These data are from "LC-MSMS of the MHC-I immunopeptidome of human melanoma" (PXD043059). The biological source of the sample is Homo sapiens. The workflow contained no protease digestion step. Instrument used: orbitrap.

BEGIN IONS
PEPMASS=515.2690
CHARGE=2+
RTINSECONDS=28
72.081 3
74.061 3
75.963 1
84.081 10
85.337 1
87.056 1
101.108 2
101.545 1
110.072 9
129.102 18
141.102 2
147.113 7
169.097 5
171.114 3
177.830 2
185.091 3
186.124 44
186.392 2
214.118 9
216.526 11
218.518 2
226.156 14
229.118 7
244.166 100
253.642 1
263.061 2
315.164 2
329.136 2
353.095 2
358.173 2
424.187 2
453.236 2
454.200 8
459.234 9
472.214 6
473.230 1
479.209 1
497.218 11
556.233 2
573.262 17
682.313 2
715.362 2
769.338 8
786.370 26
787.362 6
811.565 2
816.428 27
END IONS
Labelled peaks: y1 at 147.113, y2 at 244.166, y4 at 473.230, y6 at 715.362, y7 at 816.428, b2 at 214.118, b3 at 315.164, b7 at 786.370, y1-H2O at 129.102, y2-H2O at 226.156, b7-NH3 at 769.338, a1 at 87.056, a2 at 186.124, internal KND at 358.173, internal NKND at 472.214, V immonium at 72.081, T immonium at 74.061, K-NH3 immonium at 84.081, K immonium at 101.108
Call: NVTNKNDPK
ID confidence: probable, 95%
Modifications: none
Formula: C42H72N14O16
Calculated mass: 1028.5251 Da
Error: -1.6 ppm
Intensity explained: 71%
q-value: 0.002
Observed mass: 1028.523 Da